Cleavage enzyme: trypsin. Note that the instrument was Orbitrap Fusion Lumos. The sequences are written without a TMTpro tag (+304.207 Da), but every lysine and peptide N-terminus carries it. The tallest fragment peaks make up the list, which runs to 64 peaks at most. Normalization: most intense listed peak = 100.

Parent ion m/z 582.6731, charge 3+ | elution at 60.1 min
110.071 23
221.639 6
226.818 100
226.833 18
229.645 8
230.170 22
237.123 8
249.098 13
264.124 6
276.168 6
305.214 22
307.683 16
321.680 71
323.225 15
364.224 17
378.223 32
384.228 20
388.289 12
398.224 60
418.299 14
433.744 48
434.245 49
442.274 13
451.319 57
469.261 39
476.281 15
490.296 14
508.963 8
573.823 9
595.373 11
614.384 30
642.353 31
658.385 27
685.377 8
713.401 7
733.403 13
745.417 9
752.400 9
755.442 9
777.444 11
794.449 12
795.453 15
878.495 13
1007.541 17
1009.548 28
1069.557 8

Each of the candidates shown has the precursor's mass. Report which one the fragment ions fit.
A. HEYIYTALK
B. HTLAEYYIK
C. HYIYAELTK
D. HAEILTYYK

Answer: D

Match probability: 0.99
Peak identities: H immonium at 110.071, b1^2+ at 221.639, whole tag at 305.214, b3^2+ at 321.680, b4^2+ at 378.223, b1 at 442.274, y1 at 451.319, b6-H2O^2+ at 476.281, y2 at 614.384, b3 at 642.353, b4 at 755.442, y3 at 777.444, y4 at 878.495